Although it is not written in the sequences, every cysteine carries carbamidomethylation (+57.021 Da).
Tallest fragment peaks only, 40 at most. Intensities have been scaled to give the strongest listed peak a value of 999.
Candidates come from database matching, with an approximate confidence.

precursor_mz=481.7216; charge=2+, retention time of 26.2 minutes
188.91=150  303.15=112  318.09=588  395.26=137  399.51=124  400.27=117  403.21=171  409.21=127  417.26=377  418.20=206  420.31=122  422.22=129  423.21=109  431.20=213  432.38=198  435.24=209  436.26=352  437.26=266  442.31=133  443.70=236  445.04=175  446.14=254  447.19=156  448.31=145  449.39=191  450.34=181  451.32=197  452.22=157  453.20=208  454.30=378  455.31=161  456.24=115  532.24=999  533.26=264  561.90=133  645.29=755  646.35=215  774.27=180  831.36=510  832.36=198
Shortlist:
  MGEIDNQR (99%)
Modifications: none; Monoisotopic mass: 961.4287 Da; Error: -0.1 ppm; Backbone bonds with an ion: 6 of 7; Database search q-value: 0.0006; Source protein: Nuclear segregation protein (TCDM_00418, V5BS50); Location: 80-87; Neutral mass: 961.429 Da
Labelled peaks: 303.15 = y2 | 417.26 = y3 | 532.24 = y4 | 645.29 = y5 | 774.27 = y6 | 831.36 = y7 | 188.91 = b2 | 318.09 = b3 | 431.20 = b4 | 403.21 = a4 | 533.26 = y4 isotope | 646.35 = y5 isotope | 832.36 = y7 isotope

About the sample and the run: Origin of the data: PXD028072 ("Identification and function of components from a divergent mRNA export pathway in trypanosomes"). Biological source: Trypanosoma cruzi Dm28c. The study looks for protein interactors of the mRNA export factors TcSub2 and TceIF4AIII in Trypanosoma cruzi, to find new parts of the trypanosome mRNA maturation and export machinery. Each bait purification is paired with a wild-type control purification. Sample conditions: strain: Dm28c; treatment: pull-down bait TcSub2. Digestion protease: trypsin. What were the spectra measured on? LTQ Orbitrap XL ETD. Fragments were measured at unit resolution, so match them within 0.5 m/z.